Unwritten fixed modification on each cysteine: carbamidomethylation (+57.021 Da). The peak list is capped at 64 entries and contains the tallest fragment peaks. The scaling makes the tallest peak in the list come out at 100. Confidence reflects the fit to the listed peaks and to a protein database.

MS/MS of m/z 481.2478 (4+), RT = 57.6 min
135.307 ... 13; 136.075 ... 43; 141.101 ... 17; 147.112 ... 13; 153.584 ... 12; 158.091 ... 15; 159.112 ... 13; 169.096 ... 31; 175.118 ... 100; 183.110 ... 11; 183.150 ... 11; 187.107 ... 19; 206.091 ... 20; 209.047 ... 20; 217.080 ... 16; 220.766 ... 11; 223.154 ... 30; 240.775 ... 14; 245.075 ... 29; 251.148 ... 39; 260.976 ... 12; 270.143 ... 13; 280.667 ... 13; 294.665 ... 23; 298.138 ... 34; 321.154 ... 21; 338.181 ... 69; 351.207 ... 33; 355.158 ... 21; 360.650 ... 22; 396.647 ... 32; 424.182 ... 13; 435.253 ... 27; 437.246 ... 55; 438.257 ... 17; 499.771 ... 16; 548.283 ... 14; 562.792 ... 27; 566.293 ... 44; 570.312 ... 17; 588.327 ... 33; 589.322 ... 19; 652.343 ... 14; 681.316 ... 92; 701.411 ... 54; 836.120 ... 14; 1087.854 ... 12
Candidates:
- HLLSHLPAEGSVDEVYR	high
Chemical formula: C85H132N24O27 | Theoretical neutral mass: 1920.9694 Da | Error: -3.8 ppm | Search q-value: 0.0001 | Protein match: Adenylate kinase (adk, A0A0K2G9N7) | Residues: 190-206 | Neutral mass: 1920.962 Da | Residues the ladder does not order: H1-L2, L3-H5, P7-A8, G10-V12
Peak identities: 136.075 (immonium Y) | 141.101 (int. PA-CO) | 158.091 (y1-NH3+) | 159.112 (int. SV-CO) | 169.096 (int. PA) | 175.118 (y1+) | 187.107 (int. SV) | 217.080 (int. DE-CO) | 223.154 (a2+) | 245.075 (int. DE) | 251.148 (b2+) | 294.665 (b5++) | 298.138 (int. PAE) | 321.154 (y2-NH3+) | 338.181 (y2+) | 351.207 (b6++) | 355.158 (int. PAEG) | 435.253 (b8++) | 437.246 (y3+) | 499.771 (b9++) | 548.283 (y4-H2O+) | 562.792 (b11-H2O++) | 566.293 (y4+) | 570.312 (b5-H2O+) | 588.327 (b5+) | 681.316 (y5+) | 701.411 (b6+)

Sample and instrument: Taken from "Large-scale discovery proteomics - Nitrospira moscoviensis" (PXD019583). The sample is from Nitrospira moscoviensis. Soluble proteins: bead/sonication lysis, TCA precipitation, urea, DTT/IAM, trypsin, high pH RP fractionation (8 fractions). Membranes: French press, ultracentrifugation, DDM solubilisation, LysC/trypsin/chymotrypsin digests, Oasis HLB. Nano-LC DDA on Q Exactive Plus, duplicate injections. Sample details: run type: fraction series; strain: M-1; genome: NZ_CP011801.1; material: cells; medium: NOB mineral salts medium with nitrite; setting: membrane bioreactor, steady state; extract: soluble protein fraction, high pH reversed-phase fractionated; fraction: high pH fraction 4. The protein sample was treated with trypsin for digestion.